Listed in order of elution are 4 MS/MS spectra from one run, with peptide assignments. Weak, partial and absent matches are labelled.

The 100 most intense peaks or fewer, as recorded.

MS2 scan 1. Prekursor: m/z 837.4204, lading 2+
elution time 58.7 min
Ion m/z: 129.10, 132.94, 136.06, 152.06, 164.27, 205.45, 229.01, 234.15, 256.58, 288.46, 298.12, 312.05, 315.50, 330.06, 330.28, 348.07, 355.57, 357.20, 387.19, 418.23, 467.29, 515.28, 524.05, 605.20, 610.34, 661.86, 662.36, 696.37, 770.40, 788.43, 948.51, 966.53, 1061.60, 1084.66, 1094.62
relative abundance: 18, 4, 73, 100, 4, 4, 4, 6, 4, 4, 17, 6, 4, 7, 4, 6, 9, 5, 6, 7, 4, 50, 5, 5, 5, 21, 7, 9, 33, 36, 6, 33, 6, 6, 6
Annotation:
y2 +SK: 234.15
y4 +PS: 418.23
y5 +P: 515.28
y8 +PGT: 770.40
y10 +PV: 966.53
y11 +K: 1094.62
y13^2 +PM: 661.86
y1-H2O: 129.10
y10-H2O: 948.51
y14-H3PO4^2: 696.37
b6-H3PO4: 610.34
parent-H3PO4^2: 788.43
int(PMK): 357.20
Interpretation: LAS(+79.97)PMKPVPGTPPSSK
ID confidence: 0.99
PTMs: phosphorylation on S3 | Monoisotopic mass: 1672.8259 Da | Bond coverage: 7 of 15 | Observed mass: 1672.826 Da

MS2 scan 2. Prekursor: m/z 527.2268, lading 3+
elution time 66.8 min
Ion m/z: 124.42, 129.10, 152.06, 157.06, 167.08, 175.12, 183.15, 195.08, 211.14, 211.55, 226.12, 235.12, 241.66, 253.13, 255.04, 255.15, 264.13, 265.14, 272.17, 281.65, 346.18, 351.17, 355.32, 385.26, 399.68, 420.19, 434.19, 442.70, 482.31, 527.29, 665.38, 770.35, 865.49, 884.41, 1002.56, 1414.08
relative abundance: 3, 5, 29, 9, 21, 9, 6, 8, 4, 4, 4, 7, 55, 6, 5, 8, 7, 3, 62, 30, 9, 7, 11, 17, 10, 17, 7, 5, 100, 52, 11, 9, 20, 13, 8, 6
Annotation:
y1 +R: 175.12
y2 +P: 272.17
y3 +L: 385.26
y4 +P: 482.31
y4^2: 241.66
b2 +SS(+79.97): 255.04
y2-NH3: 255.15
y6-H3PO4: 665.38
y8-H3PO4: 865.49
y9-H3PO4: 1002.56
b2-H3PO4: 157.06
int(PL-CO): 183.15
int(PL): 211.14
int(PQ): 226.12
Interpretation: SS(+79.97)PQHSLS(+79.97)NPLPR
ID confidence: 0.65
Other candidates: S(+79.97)SPQHSLS(+79.97)NPLPR (prob. 0.15); SS(+79.97)PQHS(+79.97)LSNPLPR (prob. 0.10)
The site of the modification is ambiguous.
Observed mass: 1578.659 Da

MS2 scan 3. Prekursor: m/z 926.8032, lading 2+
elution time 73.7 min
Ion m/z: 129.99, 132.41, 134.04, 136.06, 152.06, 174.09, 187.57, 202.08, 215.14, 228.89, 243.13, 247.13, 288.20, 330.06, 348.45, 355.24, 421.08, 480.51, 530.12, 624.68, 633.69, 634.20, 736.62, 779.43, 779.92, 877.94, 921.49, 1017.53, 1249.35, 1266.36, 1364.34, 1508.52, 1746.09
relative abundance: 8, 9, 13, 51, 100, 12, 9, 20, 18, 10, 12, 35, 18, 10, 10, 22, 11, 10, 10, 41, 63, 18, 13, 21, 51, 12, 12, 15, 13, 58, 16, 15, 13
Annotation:
y1 +D: 134.04
y2 +I: 247.13
b2 +NS: 202.08
b11: 1364.34
b11-H3PO4: 1266.36
b11-H3PO4^2: 633.69
b13-H3PO4: 1508.52
a2: 174.09
b11-H3PO4^2 isotope: 634.20
Interpretation: NSAT(+79.97)C(+57.02)HS(+79.97)EDSDLEID
ID confidence: 0.45
Other candidates: NSAT(+79.97)C(+57.02)HSEDS(+79.97)DLEID (prob. 0.20); NSATC(+57.02)HS(+79.97)EDS(+79.97)DLEID (prob. 0.15)
The site of the modification is ambiguous.
Observed mass: 1851.592 Da

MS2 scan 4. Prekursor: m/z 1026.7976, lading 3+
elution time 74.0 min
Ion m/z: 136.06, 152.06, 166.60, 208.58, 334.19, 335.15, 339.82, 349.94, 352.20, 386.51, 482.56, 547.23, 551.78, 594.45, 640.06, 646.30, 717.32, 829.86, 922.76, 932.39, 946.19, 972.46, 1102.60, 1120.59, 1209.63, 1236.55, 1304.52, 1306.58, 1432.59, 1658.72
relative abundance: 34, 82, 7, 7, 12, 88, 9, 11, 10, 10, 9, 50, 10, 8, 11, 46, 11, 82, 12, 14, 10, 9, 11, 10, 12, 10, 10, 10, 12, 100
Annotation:
y2 +C(+57.02)R: 335.15
y4 +PD: 547.23
y5 +V: 646.30
y8 +GND: 932.39
y11 +ENE: 1304.52
y12 +K: 1432.59
y14 +PE: 1658.72
y14^2: 829.86
y17^2 +TAI: 972.46
b3 +LTH: 352.20
b11: 1236.55
b3-H2O: 334.19
b12-H3PO4: 1209.63
b24-NH3^2: 1306.58
Interpretation: LTHSLS(+79.97)TSDITAIPEKENEGNDVPDC(+57.02)R
ID confidence: 0.25
Other candidates: LTHSLSTS(+79.97)DITAIPEKENEGNDVPDC(+57.02)R (prob. 0.20); LTHS(+79.97)LSTSDITAIPEKENEGNDVPDC(+57.02)R (prob. 0.20); LTHSLST(+79.97)SDITAIPEKENEGNDVPDC(+57.02)R (prob. 0.10)
The site of the modification is ambiguous.
Observed mass: 3077.371 Da

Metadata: Taxonomy: Homo sapiens. The study asks how bone marrow adipocytes change the signalling of acute lymphoblastic leukaemia cells. Nalm-6 cells were co-cultured with 3T3-L1 adipocytes or pre-adipocytes for 24 or 72 h, then profiled by label-free phosphoproteomics. There were two biological replicates per condition, each injected twice. Experimental condition: strain: Nalm-6; material: leukaemia cells isolated from co-culture; health: acute lymphoblastic leukaemia; medium: RPMI 1640 with 10% FBS; extract: phosphopeptides (TiO2 enrichment). Peptides were generated by digestion with trypsin. For these measurements the instrument was Q Exactive.